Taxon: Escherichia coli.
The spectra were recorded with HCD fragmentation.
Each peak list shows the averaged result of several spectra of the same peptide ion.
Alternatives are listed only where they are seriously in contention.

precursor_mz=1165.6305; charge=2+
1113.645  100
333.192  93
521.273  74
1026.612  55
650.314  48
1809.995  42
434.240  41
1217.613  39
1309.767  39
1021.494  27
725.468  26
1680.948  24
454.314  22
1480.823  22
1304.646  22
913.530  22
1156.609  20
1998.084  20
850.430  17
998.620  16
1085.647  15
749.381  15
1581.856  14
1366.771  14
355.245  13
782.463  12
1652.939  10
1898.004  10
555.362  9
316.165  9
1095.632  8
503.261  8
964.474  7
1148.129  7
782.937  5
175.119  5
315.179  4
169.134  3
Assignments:
315.179: y2-18
316.165: y2-17
333.192: y2
355.245: b3
434.240: y3
454.314: b4
503.261: y4-18
521.273: y4
555.362: b5
650.314: y5
725.468: b7
749.381: y6
782.937: b16-17(2+)
850.430: y7
913.530: b9
964.474: y8
998.620: a10
1021.494: y9
1026.612: b10
1085.647: a11
1095.632: b11-18
1113.645: b11
1217.613: y11
1304.646: y12
1309.767: b13
1480.823: b15
1652.939: a17
1680.948: b17
1809.995: b18
1998.084: b20
Likeliest peptide: RVVVTGLGMLSPVGNTVESTWK (confidence 99%)
Modified residues: none; Bond coverage: 15 of 21; Protein: 3-oxoacyl-[acyl-carrier-protein] synthase 2 (fabF, P0AAI5); Protein's organism: Escherichia coli